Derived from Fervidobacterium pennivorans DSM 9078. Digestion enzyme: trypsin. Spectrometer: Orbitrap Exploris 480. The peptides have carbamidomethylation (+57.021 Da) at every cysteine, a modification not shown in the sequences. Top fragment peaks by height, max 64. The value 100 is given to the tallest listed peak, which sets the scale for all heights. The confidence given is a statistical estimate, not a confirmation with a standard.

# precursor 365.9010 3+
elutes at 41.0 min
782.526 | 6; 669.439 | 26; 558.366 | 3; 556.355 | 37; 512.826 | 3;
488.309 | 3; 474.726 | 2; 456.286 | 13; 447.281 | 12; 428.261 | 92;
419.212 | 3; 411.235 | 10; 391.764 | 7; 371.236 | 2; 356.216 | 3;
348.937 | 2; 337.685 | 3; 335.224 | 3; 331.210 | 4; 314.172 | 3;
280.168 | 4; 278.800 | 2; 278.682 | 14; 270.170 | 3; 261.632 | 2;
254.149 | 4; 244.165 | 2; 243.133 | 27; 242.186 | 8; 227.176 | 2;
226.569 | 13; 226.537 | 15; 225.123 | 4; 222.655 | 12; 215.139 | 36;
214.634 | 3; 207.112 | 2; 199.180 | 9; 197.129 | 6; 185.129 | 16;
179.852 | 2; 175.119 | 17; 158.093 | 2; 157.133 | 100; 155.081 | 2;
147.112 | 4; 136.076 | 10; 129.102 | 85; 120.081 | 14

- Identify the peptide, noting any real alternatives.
  * AIELIKPGVR, 99%

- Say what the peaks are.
  155.081: int PG
157.133: a2
158.093: y1-NH3
175.119: y1
185.129: b2
199.180: int LI-CO
214.634: y4 2+
215.139: int IE-CO
225.123: int IE-H2O
227.176: int LI
242.186: int IK
243.133: int IE
254.149: int PGV
270.170: y5-NH3 2+
278.682: y5 2+
314.172: b3
331.210: y3
335.224: y6 2+
356.216: int IEL
391.764: y7 2+
411.235: y4-NH3
428.261: y4
447.281: y8-H2O 2+
456.286: y8 2+
512.826: y9 2+
556.355: y5
669.439: y6
782.526: y7

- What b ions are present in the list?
  b2 and b3.

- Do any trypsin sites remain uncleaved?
  There are none.